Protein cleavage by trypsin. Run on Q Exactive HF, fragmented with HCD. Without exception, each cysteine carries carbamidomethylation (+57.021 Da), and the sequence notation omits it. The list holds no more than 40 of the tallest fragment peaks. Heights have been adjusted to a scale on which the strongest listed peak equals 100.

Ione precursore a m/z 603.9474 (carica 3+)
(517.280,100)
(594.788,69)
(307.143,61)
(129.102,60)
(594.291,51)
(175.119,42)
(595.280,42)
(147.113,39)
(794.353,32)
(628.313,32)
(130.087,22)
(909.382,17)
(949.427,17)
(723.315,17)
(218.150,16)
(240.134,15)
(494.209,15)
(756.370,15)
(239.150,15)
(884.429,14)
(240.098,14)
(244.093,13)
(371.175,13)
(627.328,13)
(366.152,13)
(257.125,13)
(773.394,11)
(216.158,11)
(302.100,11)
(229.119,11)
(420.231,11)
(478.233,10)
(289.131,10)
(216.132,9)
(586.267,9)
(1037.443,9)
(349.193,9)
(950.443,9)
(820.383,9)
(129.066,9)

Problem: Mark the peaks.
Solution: 147.11 y1+ +K, 307.14 y2+ +C, 420.23 y3+ +L, 517.28 y4+ +P, 773.39 y6+ +QQ, 366.15 b3+ +NNH, 494.21 b4+ +Q, 723.32 b6+ +TQ, 794.35 b7+ +A, 909.38 b8+ +D, 1037.44 b9+ +Q, 129.10 y1-H2O+, 130.09 y1-NH3+, 628.31 y5-NH3+, 756.37 y6-NH3+, 884.43 y7-NH3+, 289.13 b5-H2O++, 244.09 internal DQ, 257.13 internal QQ, 371.18 internal PLC

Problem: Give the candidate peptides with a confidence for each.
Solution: NNHQTQADQQQPLCK (99%)
Probably co-isolated: QKENEVEMAK [z=2] - 218.15 y2+, 349.19 y3+, 478.23 y4+, 820.38 y7+, 949.43 y8+